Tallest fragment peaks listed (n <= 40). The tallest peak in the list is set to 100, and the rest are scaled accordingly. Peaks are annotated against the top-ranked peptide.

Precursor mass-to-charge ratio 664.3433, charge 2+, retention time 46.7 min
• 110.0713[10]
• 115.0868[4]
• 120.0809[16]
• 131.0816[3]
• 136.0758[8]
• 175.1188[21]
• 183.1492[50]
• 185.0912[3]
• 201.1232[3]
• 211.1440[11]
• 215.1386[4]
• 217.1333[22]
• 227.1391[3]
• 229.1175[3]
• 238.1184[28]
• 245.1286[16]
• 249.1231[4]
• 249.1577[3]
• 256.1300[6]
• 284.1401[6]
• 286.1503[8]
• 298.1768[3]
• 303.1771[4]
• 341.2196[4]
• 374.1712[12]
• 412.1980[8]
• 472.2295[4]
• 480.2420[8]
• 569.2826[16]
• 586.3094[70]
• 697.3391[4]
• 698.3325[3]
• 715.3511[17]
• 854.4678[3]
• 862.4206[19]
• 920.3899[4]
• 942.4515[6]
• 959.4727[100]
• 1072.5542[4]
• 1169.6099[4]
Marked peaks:
175.1188 y1
303.1771 y2
586.3094 y4
715.3511 y5
862.4206 y6
959.4727 y7
480.2420 y7++
1072.5542 y8
1169.6099 y9
256.1300 b3
286.1503 y2-NH3
472.2295 y3-NH3
569.2826 y4-NH3
697.3391 y5-H2O
942.4515 y7-NH3
238.1184 b3-H2O
131.0816 a2
183.1492 internal-PL-CO
185.0912 internal-SP
211.1440 internal-PL
217.1333 internal-PF-CO
245.1286 internal-PF
284.1401 internal-PW
298.1768 internal-SPL
374.1712 internal-PFE
412.1980 internal-PWQ
120.0809 imm(F)
Best match: ASPLPFEPWQR 0.99
Formula: C63H90N16O16 | Precursor mass error: -0.0 ppm | Intensity explained: 89%

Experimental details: Conditions of this sample: run type: standard. These are HCD spectra. These are synthetic peptides, not a digest.